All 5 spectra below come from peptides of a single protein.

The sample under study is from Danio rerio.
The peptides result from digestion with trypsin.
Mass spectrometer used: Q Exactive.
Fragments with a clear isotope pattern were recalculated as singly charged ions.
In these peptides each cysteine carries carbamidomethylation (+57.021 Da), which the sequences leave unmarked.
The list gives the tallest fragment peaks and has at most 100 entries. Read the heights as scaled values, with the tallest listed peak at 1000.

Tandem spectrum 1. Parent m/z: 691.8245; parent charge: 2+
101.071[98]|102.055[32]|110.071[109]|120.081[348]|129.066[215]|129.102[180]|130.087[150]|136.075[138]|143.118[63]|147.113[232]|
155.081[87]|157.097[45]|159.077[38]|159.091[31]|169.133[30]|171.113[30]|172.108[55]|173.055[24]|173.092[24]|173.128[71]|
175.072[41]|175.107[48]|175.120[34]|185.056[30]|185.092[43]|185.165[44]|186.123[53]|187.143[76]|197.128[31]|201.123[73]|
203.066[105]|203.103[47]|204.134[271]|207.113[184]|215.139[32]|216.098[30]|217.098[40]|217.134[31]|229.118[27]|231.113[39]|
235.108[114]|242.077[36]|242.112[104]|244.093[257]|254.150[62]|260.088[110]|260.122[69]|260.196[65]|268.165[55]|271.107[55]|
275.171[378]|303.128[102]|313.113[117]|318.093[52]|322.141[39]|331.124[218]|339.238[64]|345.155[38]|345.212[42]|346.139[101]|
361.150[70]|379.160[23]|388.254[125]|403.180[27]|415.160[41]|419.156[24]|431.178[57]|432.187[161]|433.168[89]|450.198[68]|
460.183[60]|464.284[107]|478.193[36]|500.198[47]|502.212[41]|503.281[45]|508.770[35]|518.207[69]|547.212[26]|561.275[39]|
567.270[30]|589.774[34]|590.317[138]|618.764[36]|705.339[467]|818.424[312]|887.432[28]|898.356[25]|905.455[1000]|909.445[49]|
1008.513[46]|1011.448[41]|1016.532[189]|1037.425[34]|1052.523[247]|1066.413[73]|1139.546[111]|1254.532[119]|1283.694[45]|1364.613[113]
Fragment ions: y1 +K = 147.113 | y2 +G = 204.134 | y3 +A = 275.171 | y4 +I = 388.254 | y5 +D = 503.281 | y6 +S = 590.317 | y7 +D = 705.339 | y8 +I = 818.424 | y9 +S = 905.455 | y10 +F = 1052.523 | y11 +S = 1139.546 | b2 +AG = 129.066 | b3 +D = 244.093 | b4 +S = 331.124 | b5 +F = 478.193 | y1-H2O = 129.102 | y1-NH3 = 130.087 | y2-H2O = 186.123 | y11-H2O^2 = 561.275 | b4-H2O = 313.113 | b5-H2O = 460.183 | b6-H2O = 547.212 | a2 = 101.071 | a3 = 216.098 | a4 = 303.128 | a5 = 450.198 | int(GD) = 173.055 | int(SI-CO) = 173.128 | int(DS-CO) = 175.072 | int(DS-H2O) = 185.056 | int(SI) = 201.123 | int(DS) = 203.066 | int(SF-CO) = 207.113 | int(SF-H2O) = 217.098 | int(ID) = 229.118 | int(SF) = 235.108 | int(GDS-H2O) = 242.077 | int(GDS) = 260.088 | int(DSD) = 318.093 | int(SFS) = 322.141 | int(SIDS) = 403.180 | int(IDSD) = 431.178 | immonium F = 120.081
Plausible peptides: {"AGDSFSIDSDIAGK": "almost certain, 99%"}

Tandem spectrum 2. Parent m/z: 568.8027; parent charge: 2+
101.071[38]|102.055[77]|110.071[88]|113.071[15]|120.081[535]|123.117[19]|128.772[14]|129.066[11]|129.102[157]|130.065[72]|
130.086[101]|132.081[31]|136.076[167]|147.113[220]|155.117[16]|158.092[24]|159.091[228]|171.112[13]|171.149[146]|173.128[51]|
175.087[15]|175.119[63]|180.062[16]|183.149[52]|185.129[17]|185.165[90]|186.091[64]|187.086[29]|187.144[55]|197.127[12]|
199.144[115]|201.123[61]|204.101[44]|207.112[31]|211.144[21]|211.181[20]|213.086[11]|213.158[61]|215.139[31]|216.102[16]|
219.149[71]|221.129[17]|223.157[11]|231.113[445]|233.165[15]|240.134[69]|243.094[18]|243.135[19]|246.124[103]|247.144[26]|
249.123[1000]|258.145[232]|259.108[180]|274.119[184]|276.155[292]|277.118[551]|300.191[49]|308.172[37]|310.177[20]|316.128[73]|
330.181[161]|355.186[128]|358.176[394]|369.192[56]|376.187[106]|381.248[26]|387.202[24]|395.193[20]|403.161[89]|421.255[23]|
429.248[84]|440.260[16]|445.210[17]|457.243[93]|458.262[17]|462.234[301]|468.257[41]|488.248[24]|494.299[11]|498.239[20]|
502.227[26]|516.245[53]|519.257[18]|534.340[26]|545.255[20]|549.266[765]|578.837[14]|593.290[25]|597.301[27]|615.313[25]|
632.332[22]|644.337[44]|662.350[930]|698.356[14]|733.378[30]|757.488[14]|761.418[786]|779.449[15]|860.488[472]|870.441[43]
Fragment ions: y1 +K = 147.113 | y2 +E = 276.155 | y3 +W = 462.234 | y4 +S = 549.266 | y5 +L = 662.350 | y6 +V = 761.418 | y7 +V = 860.488 | b2 +EF = 277.118 | b3 +V = 376.187 | y1-H2O = 129.102 | y1-NH3 = 130.086 | y2-H2O = 258.145 | y3-NH3 = 445.210 | y5-H2O = 644.337 | b2-H2O = 259.108 | b3-H2O = 358.176 | b4-H2O = 457.243 | a1 = 102.055 | a2 = 249.123 | int(VV-CO) = 171.149 | int(LS-CO) = 173.128 | int(VL-CO) = 185.165 | int(VV) = 199.144 | int(LS) = 201.123 | int(VL) = 213.158 | int(FV-CO) = 219.149 | int(SW-CO) = 246.124 | int(FV) = 247.144 | int(SW) = 274.119 | int(VLS) = 300.191 | int(WE) = 316.128 | int(LSW-H2O) = 369.192 | int(LSW) = 387.202 | int(SWE) = 403.161 | int(LSWE) = 516.245 | immonium F = 120.081 | immonium W = 159.091
Plausible peptides: {"EFVVLSWEK": "almost certain, 99%"}

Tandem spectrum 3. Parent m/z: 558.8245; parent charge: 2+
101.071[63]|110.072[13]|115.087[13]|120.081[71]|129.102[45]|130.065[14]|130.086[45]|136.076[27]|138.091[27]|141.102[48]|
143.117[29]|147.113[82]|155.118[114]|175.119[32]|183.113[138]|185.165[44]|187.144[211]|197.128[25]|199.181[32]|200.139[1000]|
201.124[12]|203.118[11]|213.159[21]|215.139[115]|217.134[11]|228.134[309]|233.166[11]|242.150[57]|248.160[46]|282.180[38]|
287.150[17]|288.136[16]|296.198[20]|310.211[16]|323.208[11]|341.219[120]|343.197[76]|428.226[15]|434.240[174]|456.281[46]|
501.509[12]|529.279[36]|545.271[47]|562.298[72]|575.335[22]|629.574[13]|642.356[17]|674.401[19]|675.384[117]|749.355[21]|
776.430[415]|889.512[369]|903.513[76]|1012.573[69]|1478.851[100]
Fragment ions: y1 +K = 147.113 | y2 +T = 248.160 | y3 +W = 434.240 | y4 +Q = 562.298 | y5 +L = 675.384 | y6 +T = 776.430 | y7 +I = 889.512 | b2 +NL = 228.134 | b3 +I = 341.219 | y1-H2O = 129.102 | y1-NH3 = 130.086 | y4-NH3 = 545.271 | b3-H2O = 323.208 | a2 = 200.139 | int(IT-CO) = 187.144 | int(IT-H2O) = 197.128 | int(IT) = 215.139 | int(LQ) = 242.150 | int(WT) = 288.136 | int(TLQ) = 343.197 | int(LQW) = 428.226 | int(ITLQ) = 456.281 | int(TLQW) = 529.279 | immonium Q = 101.071
Plausible peptides: {"NLITLQWTK": "almost certain, 99%"}

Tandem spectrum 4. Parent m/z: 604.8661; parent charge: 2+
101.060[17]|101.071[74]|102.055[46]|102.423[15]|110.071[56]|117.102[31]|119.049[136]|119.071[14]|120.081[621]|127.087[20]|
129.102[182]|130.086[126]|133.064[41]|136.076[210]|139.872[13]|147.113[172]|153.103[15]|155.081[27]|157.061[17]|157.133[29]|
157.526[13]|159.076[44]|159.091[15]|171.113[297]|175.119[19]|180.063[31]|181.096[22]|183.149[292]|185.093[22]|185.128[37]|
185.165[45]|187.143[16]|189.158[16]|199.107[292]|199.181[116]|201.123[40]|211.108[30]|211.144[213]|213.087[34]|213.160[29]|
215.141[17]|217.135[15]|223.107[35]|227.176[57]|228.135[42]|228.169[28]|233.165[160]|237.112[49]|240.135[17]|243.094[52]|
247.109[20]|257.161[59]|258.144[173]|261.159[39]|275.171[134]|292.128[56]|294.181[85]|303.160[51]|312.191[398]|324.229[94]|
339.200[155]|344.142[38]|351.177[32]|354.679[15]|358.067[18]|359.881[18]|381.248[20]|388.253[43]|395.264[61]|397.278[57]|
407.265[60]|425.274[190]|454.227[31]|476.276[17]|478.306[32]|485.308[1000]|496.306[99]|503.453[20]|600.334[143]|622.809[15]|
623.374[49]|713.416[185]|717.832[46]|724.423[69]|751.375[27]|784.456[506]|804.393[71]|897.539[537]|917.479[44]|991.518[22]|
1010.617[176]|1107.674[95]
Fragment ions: y1 +K = 147.113 | y2 +Q = 275.171 | y3 +L = 388.253 | y4 +P = 485.308 | y5 +D = 600.334 | y6 +I = 713.416 | y7 +A = 784.456 | y8 +L = 897.539 | y9 +I = 1010.617 | y10 +P = 1107.674 | b2 +TP = 199.107 | b3 +I = 312.191 | b4 +L = 425.274 | b5 +A = 496.306 | b7 +ID = 724.423 | y1-H2O = 129.102 | y1-NH3 = 130.086 | y2-H2O = 257.161 | y2-NH3 = 258.144 | b2-H2O = 181.096 | b3-H2O = 294.181 | b4-H2O = 407.265 | b5-H2O = 478.306 | a2 = 171.113 | a4 = 397.278 | int(LA-CO) = 157.133 | int(PI-CO) = 183.149 | int(DP-CO) = 185.093 | int(LA) = 185.128 | int(IL-CO) = 199.181 | int(PI) = 211.144 | int(DP) = 213.087 | int(IL) = 227.176 | int(PIL) = 324.229 | int(PLQ) = 339.200 | int(PILA) = 395.264 | int(DPLQ) = 454.227 | int(PILAID) = 623.374 | immonium Q = 101.071
Plausible peptides: {"TPILAIDPLQK": "almost certain, 99%"}

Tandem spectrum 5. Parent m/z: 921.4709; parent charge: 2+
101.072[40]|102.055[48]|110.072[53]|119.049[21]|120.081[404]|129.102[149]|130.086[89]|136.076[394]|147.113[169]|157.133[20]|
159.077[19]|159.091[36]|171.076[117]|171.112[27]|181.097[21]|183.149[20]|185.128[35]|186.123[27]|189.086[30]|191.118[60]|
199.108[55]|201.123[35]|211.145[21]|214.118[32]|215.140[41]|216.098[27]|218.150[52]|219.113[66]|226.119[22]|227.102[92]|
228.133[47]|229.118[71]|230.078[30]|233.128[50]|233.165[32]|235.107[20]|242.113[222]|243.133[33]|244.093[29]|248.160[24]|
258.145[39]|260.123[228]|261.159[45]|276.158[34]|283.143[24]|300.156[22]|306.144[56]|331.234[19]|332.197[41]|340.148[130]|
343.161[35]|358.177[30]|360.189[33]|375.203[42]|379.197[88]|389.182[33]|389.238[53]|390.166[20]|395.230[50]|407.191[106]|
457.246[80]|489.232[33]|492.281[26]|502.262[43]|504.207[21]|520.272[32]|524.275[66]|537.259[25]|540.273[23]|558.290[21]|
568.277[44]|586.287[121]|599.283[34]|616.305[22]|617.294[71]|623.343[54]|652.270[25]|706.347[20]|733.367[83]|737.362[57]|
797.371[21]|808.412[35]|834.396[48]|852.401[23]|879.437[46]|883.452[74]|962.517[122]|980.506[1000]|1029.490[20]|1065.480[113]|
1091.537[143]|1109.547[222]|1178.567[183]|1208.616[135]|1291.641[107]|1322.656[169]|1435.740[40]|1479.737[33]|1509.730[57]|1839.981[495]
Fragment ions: y1 +K = 147.113 | y2 +T = 248.160 | y3 +F = 395.230 | y4 +E = 524.275 | y5 +V = 623.343 | y7 +PY = 883.452 | y8 +P = 980.506 | y9 +E = 1109.547 | y10 +V = 1208.616 | y11 +N = 1322.656 | y12 +L = 1435.740 | b2 +TS = 189.086 | b3 +A = 260.123 | b4 +F = 407.191 | b5 +L = 520.272 | y1-H2O = 129.102 | y1-NH3 = 130.086 | y9-H2O = 1091.537 | b2-H2O = 171.076 | b3-H2O = 242.113 | b4-H2O = 389.182 | b5-H2O = 502.262 | b6-H2O = 616.305 | b6-NH3 = 617.294 | a4 = 379.197 | a5 = 492.281 | int(SA) = 159.077 | int(NV-CO) = 186.123 | int(AF-CO) = 191.118 | int(EP-CO) = 199.108 | int(VE-CO) = 201.123 | int(NV) = 214.118 | int(AF) = 219.113 | int(EP) = 227.102 | int(LN) = 228.133 | int(VE) = 229.118 | int(FL-CO) = 233.165 | int(FL) = 261.159 | int(SAF) = 306.144 | int(AFL) = 332.197 | int(NVE) = 343.161 | int(PPY) = 358.177 | int(PYV) = 360.189 | int(FLN) = 375.203 | int(PPYV) = 457.246 | int(PYVE) = 489.232 | int(PPYVE) = 586.287 | immonium E = 102.055 | immonium F = 120.081 | immonium Y = 136.076
Plausible peptides: {"TSAFLNVEPPYVEFTK": "almost certain, 99%"}

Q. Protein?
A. Titin isoform X1 (ttn.2, A0AC58GHF7).